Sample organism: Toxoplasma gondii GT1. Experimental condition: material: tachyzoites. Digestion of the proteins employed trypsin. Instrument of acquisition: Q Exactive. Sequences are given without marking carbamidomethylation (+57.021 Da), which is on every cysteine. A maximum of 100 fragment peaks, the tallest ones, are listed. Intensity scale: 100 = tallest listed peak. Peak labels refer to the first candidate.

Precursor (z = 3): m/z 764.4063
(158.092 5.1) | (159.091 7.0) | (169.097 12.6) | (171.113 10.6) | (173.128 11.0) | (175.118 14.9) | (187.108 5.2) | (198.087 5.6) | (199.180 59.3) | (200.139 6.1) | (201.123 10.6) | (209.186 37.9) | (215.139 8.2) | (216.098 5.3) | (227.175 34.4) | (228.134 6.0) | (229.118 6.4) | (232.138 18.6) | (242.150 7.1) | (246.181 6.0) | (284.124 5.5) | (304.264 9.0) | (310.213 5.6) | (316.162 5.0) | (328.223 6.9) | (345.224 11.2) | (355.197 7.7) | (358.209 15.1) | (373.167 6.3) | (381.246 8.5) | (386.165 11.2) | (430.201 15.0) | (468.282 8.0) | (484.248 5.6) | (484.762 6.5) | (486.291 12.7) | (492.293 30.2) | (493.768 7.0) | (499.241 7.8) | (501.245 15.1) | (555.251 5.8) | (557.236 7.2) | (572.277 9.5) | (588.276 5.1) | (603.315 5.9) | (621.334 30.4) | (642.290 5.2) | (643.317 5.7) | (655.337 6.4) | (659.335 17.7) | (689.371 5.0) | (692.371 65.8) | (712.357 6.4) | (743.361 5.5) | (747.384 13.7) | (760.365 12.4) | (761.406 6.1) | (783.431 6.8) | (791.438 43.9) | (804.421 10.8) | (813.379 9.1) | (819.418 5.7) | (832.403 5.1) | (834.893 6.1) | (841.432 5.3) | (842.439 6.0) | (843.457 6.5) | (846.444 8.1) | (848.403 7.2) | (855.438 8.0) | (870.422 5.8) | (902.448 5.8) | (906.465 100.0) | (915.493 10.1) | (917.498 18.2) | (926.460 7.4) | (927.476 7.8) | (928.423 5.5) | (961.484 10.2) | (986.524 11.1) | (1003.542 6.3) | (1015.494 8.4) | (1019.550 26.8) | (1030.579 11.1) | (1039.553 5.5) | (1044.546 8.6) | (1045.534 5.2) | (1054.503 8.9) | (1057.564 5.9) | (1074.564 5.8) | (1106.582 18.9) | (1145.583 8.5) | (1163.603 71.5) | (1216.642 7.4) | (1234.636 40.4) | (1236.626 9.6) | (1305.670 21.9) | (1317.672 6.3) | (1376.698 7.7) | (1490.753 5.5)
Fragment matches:
- y1 +R, 175.118
- y2 +G, 232.138
- y3 +L, 345.224
- y4 +F, 492.293
- y5 +E, 621.334
- y6 +A, 692.371
- y7 +V, 791.438
- y8 +D, 906.465
- y9 +I, 1019.550
- y10 +S, 1106.582
- y11 +G, 1163.603
- y12 +A, 1234.636
- y13 +A, 1305.670
- y15 +NA, 1490.753
- y16^2 +F, 819.418
- y20^3, 655.337
- b2 +LI, 227.175
- b3 +T, 328.223
- b5 +AS, 486.291
- b9, 915.493
- b10 +A, 986.524
- b11 +A, 1057.564
- y1-17, 158.092
- y11-18, 1145.583
- b3-18, 310.213
- b4-18, 381.246
- b5-18, 468.282
- b8-18, 783.431
- b11-18, 1039.553
- a2, 199.180
- internal PA, 169.097
- internal VA, 171.113
- internal SI-28, 173.128
- internal AGS-18, 198.087
- internal SI, 201.123
- internal IT, 215.139
- internal AGS, 216.098
- internal ID, 229.118
- internal PAF, 316.162
- internal PAFNA, 501.245
Leading candidate: LITASPAFNAAAGSIDVAEFLGR
Estimated confidence: 99%
Runners-up: n/a
Modifications: none | Calculated monoisotopic mass: 2290.1957 Da | Explained intensity: 61% | Cleavages seen: 19 of 22 | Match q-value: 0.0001 | From protein: Serine/threonine-protein phosphatase (TGGT1_251850, S7V0E9) | Residues: 720-742 | Organism: Toxoplasma gondii | Neutral mass: 2290.197 Da | Stretches of unproven order: A4-S5, P6-A7